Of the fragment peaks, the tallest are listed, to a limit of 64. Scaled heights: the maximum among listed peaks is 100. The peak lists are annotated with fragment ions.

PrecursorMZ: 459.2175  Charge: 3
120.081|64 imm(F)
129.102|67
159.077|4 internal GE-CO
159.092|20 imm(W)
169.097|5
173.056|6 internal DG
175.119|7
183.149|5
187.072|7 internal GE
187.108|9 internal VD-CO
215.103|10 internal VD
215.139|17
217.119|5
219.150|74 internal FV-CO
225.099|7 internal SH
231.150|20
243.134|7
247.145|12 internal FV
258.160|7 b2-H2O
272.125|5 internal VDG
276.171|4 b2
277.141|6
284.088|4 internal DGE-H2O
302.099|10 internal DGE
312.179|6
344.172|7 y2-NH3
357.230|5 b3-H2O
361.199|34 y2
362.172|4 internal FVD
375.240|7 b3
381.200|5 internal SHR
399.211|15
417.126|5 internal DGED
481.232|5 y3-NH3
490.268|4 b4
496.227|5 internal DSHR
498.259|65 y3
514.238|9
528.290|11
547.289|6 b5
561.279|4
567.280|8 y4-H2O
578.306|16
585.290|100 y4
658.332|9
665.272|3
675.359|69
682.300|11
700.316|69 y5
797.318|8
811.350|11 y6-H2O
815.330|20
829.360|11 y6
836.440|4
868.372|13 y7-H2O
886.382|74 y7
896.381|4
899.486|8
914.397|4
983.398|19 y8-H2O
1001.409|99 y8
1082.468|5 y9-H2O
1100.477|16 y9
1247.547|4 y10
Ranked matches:
- KFVDGEDSHRW	firm, 99%
Elemental formula: C61H86N18O19 | Error: -0.7 ppm | Precursor neutral mass: 1374.631 Da | Order not fixed by the main ion series: R10-W11

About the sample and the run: The sample originates from Caenorhabditis elegans. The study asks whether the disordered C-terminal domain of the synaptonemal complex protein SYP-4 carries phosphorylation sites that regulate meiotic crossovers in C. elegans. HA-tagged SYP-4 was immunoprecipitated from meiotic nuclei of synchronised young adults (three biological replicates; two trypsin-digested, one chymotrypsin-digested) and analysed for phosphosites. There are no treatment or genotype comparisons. Conditions of this sample: strain: syp-4::ha(ie29); gfp::cosa-1(meIs8); genotype: HA-tagged SYP-4, GFP-tagged COSA-1; material: meiotic nuclei from germline; time: young adult (48 hours after L1); medium: peptone-enriched nematode growth medium with E. coli OP50; treatment: bait: anti-HA antibody (SYP-4::HA); extract: anti-HA immunoprecipitation, in-gel digestion. The protein sample was treated with chymotrypsin for digestion.